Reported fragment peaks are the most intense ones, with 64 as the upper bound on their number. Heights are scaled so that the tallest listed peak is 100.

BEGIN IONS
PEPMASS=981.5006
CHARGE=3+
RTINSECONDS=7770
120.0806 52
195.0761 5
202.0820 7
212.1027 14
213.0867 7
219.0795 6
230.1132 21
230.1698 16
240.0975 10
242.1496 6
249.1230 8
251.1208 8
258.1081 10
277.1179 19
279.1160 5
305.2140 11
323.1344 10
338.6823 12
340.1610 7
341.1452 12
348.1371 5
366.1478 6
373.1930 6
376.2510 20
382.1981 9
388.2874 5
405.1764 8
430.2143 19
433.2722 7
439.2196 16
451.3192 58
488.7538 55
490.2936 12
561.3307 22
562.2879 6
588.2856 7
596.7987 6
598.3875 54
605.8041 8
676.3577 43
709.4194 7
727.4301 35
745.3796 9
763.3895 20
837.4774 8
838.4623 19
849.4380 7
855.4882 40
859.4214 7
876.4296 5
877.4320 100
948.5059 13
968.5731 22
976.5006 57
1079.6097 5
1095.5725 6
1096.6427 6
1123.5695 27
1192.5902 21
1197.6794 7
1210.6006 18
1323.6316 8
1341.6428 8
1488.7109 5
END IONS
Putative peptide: [TMTpro]-AGGAN[Deamidated]SNVFSMFEQTQIQEFK[TMTpro], very high, 99%
Elemental formula: C118[13C]14H202N28[15N]4O41S
Monoisotopic mass: 2941.4777 Da
Error: +0.8 ppm
Share of listed intensity explained: 80%
Measured neutral mass: 2941.480 Da
What each peak is: 120.0806 -> F immonium, 202.0820 -> SN internal, 212.1027 -> QT-H2O internal, 219.0795 -> SM internal, 230.1132 -> QT internal, 240.0975 -> EQ-H2O internal, 242.1496 -> QI internal, 249.1230 -> FE-CO internal, 251.1208 -> MF-CO internal, 258.1081 -> EQ internal, 277.1179 -> FE internal, 279.1160 -> MF internal, 305.2140 -> intact tag, 348.1371 -> FSM-H2O internal, 366.1478 -> FSM internal, 376.2510 -> b1, 405.1764 -> FEQ internal, 433.2722 -> b2, 451.3192 -> y1, 490.2936 -> b3, 561.3307 -> b4, 598.3875 -> y2, 676.3577 -> b5, 709.4194 -> y3-H2O, 727.4301 -> y3, 745.3796 -> b6-H2O, 763.3895 -> b6, 837.4774 -> y4-H2O, 838.4623 -> y4-NH3, 849.4380 -> a7, 855.4882 -> y4, 859.4214 -> b7-H2O, 877.4320 -> b7, 948.5059 -> a8, 968.5731 -> y5, 976.5006 -> b8, 1079.6097 -> y6-NH3, 1095.5725 -> a9, 1123.5695 -> b9, 1192.5902 -> b10-H2O, 1197.6794 -> y7, 1210.6006 -> b10, 1323.6316 -> b11-H2O, 1341.6428 -> b11, 1488.7109 -> b12

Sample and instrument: Organism(s): Homo sapiens. Digestion protease: trypsin. Run on Orbitrap Exploris 480, fragmented with HCD.